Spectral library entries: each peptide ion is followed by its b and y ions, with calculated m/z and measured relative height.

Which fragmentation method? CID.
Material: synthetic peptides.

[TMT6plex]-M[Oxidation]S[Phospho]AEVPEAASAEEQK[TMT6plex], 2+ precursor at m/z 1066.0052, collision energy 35
376.276 10 (y1+),
377.206 4 (b1+),
504.334 6 (y2+),
544.204 2 (b2+),
615.241 2 (b3+),
633.377 6 (y3+),
744.284 18 (b4+),
758.888 1 (y12++),
762.419 7 (y4+),
794.407 1 (y13++),
833.457 5 (y5+),
843.352 46 (b5+),
877.906 5 (y14++),
920.489 15 (y6+),
940.405 1 (b6+),
991.526 14 (y7+),
1140.485 3 (b8+),
1191.605 2 (y9+),
1211.522 3 (b9+),
1288.658 100 (y10+),
1298.554 1 (b10+),
1369.591 2 (b11+),
1387.727 23 (y11+),
1498.633 4 (b12+),
1516.769 7 (y12+),
1587.806 12 (y13+),
1627.676 2 (b13+),
1754.805 1 (y14+),
1755.735 4 (b14+)

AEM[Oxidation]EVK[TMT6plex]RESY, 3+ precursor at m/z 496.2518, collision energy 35
182.081 4 (y1+),
201.087 7 (b2+),
269.113 3 (y2+),
277.632 1 (y4++),
348.122 2 (b3+),
398.156 1 (y3+),
456.261 14 (y5++),
467.249 5 (b6++),
477.165 4 (b4+),
505.795 7 (y6++),
545.300 7 (b7++),
554.257 5 (y4+),
570.317 26 (y7++),
576.233 2 (b5+),
609.821 9 (b8++),
643.834 100 (y8++),
653.337 23 (b9++),
708.356 4 (y9++)

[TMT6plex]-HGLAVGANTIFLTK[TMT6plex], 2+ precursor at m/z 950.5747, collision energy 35
367.229 20 (b1+),
376.276 25 (y1+),
418.253 1 (b7++),
424.251 20 (b2+),
475.274 2 (b8++),
477.323 30 (y2+),
525.798 4 (b9++),
537.335 53 (b3+),
590.407 26 (y3+),
608.372 80 (b4+),
655.875 1 (b11++),
707.440 62 (b5+),
737.476 52 (y4+),
738.953 14 (y12++),
762.940 2 (b13++),
764.462 21 (b6+),
835.499 26 (b7+),
850.560 15 (y5+),
951.608 2 (y6+),
1050.589 10 (b9+),
1065.651 25 (y7+),
1136.688 21 (y8+),
1163.673 20 (b10+),
1193.709 100 (y9+),
1292.778 42 (y10+),
1310.742 18 (b11+),
1363.815 38 (y11+),
1423.826 15 (b12+),
1476.899 9 (y12+),
1524.874 6 (b13+),
1533.920 39 (y13+)

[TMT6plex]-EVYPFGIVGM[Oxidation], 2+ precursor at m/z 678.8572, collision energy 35
223.075 25 (y2+),
322.143 46 (y3+),
359.213 1 (b1+),
435.227 2 (y4+),
458.281 7 (b2+),
492.249 9 (y5+),
621.345 36 (b3+),
718.397 1 (b4+),
736.370 36 (y7+),
865.466 15 (b5+),
899.433 8 (y8+),
922.487 11 (b6+),
1035.571 100 (b7+),
1134.640 82 (b8+),
1191.661 19 (b9+)

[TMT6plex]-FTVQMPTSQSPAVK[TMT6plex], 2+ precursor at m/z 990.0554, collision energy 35
376.276 23 (y1+),
377.239 11 (b1+),
475.344 8 (y2+),
478.286 15 (b2+),
546.381 2 (y3+),
572.332 1 (y9++),
577.355 20 (b3+),
643.434 38 (y4+),
705.413 70 (b4+),
730.466 22 (y5+),
801.940 3 (y13++),
836.454 80 (b5+),
858.525 6 (y6+),
933.507 3 (b6+),
945.557 12 (y7+),
1034.554 7 (b7+),
1046.604 4 (y8+),
1121.586 5 (b8+),
1143.657 100 (y9+),
1249.645 12 (b9+),
1274.698 30 (y10+),
1336.677 20 (b10+),
1402.756 18 (y11+),
1501.825 7 (y12+),
1504.767 6 (b12+),
1602.872 11 (y13+),
1603.835 22 (b13+)